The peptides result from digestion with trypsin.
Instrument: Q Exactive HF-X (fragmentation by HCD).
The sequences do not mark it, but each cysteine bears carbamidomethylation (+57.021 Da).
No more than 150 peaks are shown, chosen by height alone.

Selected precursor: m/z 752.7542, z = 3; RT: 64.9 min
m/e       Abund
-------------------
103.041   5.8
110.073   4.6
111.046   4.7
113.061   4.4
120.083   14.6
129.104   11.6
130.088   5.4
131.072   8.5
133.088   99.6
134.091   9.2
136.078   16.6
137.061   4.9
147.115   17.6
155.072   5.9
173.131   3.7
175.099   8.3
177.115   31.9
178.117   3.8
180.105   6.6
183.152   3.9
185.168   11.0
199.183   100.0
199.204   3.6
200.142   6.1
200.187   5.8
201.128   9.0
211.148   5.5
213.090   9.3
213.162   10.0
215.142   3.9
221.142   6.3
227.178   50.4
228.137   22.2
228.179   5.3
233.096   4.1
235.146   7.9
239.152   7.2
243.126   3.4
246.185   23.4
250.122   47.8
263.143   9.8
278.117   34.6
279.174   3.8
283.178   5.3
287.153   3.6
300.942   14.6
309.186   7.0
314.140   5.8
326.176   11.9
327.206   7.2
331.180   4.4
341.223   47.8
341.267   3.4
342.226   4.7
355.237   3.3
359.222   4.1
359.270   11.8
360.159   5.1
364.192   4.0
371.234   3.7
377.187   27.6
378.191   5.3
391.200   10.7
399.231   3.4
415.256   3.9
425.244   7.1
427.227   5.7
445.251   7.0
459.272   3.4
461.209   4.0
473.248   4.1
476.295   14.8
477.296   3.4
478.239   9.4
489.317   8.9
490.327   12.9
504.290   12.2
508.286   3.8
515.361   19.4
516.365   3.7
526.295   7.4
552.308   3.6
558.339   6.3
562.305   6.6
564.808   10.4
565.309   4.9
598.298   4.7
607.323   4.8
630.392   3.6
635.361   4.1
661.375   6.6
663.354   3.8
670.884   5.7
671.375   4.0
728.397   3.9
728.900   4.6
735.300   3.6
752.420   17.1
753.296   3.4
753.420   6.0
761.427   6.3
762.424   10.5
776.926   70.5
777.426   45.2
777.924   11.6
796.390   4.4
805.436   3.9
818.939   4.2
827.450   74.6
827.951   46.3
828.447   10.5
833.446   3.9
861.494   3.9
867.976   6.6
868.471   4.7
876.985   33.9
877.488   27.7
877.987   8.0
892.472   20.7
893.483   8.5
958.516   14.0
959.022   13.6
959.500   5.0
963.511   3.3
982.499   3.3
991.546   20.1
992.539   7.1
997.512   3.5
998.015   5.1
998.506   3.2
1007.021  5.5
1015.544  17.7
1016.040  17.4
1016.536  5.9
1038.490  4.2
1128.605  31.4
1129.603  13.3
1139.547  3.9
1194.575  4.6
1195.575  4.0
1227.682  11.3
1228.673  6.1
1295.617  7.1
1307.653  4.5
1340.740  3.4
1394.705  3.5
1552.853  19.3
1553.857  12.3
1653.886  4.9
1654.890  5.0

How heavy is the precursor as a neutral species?
A neutral mass of 2255.241 Da follows from (m/z − 1.00728) × 3.

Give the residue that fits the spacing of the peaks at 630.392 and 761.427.
The gap is 131.035, which matches methionine (M), residue mass 131.040.

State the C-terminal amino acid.
Lysine, K.

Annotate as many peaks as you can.
147.115 y1 +K
246.185 y2 +V
359.270 y3 +I
515.361 y5 +GV
630.392 y6 +N(deam)
761.427 y7 +M
892.472 y8 +M
991.546 y9 +V
1128.605 y10 +H
564.808 y10++
1227.682 y11 +V
670.884 y12++ +I
728.397 y13++ +D
1552.853 y14 +P
776.926 y14++
1653.886 y15 +T
827.450 y15++
876.985 y16++ +V
958.516 y17++ +Y
1015.544 y18++ +N
227.178 b2 +LL
341.223 b3 +N
504.290 b4 +Y
129.104 y1-H2O
130.088 y1-NH3
818.939 y15-NH3++
867.976 y16-H2O++
1007.021 y18-NH3++
199.183 a2
476.295 a4
173.131 int(VT-CO)
185.168 int(IV-CO)
200.142 int(LN-CO)
201.128 int(VT)
213.090 int(PD)
213.162 int(IV)
228.137 int(LN)
235.146 int(YV-CO)
250.122 int(NY-CO)
263.143 int(YV)
278.117 int(NY)
314.140 int(TPD)
326.176 int(PDI)
364.192 int(YVT)
377.187 int(NYV)
391.200 int(LNY)
425.244 int(PDIV)
427.227 int(TPDI)
478.239 int(NYVT)
562.305 int(PDIVH)
661.375 int(PDIVHV)
110.073 imm H
136.078 imm Y
200.187 a2 13C
228.179 b2 13C
342.226 b3 13C
378.191 int(NYV) 13C
477.296 a4 13C
516.365 y5 13C
565.309 y10++ 13C
728.900 y13++ 13C
777.426 y14++ 13C
777.924 y14++ 13C2
827.951 y15++ 13C
828.447 y15++ 13C2
868.471 y16-H2O++ 13C
877.488 y16++ 13C
877.987 y16++ 13C2
893.483 y8 13C
959.022 y17++ 13C
1016.040 y18++ 13C
1016.536 y18++ 13C2
1129.603 y10 13C
1553.857 y14 13C
1654.890 y15 13C

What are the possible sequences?
LLNYVTPDIVHVMMN(deam)GVIVK - 95%

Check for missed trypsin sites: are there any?
None present.